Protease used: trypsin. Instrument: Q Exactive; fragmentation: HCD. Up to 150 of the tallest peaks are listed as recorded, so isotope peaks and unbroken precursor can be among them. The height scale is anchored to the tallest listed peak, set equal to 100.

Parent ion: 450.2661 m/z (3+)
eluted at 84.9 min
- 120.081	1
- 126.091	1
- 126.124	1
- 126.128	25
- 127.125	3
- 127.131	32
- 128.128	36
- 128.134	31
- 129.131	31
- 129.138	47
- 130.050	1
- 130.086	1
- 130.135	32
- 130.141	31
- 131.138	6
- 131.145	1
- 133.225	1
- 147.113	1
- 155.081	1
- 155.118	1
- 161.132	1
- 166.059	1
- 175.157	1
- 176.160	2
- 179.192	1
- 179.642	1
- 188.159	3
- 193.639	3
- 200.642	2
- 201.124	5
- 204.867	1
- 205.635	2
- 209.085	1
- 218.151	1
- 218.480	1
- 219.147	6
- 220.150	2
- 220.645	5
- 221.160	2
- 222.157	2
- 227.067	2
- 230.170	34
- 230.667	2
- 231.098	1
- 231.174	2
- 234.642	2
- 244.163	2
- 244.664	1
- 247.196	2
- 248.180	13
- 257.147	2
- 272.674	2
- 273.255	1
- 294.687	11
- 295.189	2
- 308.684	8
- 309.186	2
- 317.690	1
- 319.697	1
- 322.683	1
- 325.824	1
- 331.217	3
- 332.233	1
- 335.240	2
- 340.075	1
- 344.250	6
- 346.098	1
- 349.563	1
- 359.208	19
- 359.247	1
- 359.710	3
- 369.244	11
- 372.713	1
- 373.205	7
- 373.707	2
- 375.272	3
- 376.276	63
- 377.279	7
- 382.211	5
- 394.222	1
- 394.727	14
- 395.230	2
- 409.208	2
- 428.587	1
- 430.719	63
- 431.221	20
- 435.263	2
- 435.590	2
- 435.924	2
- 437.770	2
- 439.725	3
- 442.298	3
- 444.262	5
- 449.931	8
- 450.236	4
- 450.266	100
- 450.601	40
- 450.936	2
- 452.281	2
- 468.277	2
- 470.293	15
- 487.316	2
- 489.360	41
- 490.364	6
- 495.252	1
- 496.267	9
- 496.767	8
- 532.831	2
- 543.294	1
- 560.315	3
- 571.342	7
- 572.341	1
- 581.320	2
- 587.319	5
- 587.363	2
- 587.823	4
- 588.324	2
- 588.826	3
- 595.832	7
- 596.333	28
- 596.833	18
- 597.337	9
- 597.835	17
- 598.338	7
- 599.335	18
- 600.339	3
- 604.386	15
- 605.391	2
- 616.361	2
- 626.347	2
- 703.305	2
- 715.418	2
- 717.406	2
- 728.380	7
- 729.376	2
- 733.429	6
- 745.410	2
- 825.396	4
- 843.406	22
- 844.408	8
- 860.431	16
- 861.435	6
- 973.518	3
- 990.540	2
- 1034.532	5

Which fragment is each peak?
* 376.28 = y1
* 489.36 = y2
* 604.39 = y3
* 733.43 = y4
* 193.64 = b1++
* 487.32 = b2
* 244.16 = b2++
* 616.36 = b3
* 308.68 = b3++
* 745.41 = b4
* 373.21 = b4++
* 860.43 = b5
* 430.72 = b5++
* 973.52 = b6
* 359.25 = y1-NH3
* 587.36 = y3-NH3
* 715.42 = y4-H2O
* 470.29 = b2-NH3
* 599.34 = b3-NH3
* 728.38 = b4-NH3
* 843.41 = b5-NH3
* 717.41 = a4
* 444.26 = precursor-H2O+++
* 450.27 = precursor+++
* 231.10 = int. TE
* 230.17 = whole tag
* 126.12 = reporter ion
* 126.13 = reporter ion
* 127.13 = reporter ion
* 127.13 = reporter ion
* 128.13 = reporter ion
* 128.13 = reporter ion
* 129.13 = reporter ion
* 129.14 = reporter ion
* 130.14 = reporter ion
* 130.14 = reporter ion
* 131.14 = reporter ion
* 131.15 = reporter ion
* 231.17 = whole tag M+1
* 309.19 = b3++ M+1
* 373.71 = b4++ M+1
* 377.28 = y1 M+1
* 431.22 = b5++ M+1
* 450.60 = precursor+++ M+1
* 450.94 = precursor+++ M+2
* 490.36 = y2 M+1
* 600.34 = b3-NH3 M+1
* 605.39 = y3 M+1
* 844.41 = b5-NH3 M+1
* 861.44 = b5 M+1

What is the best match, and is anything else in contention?
[TMT6plex]-RTEEDLK[TMT6plex]
Match probability: 99%
Next best: none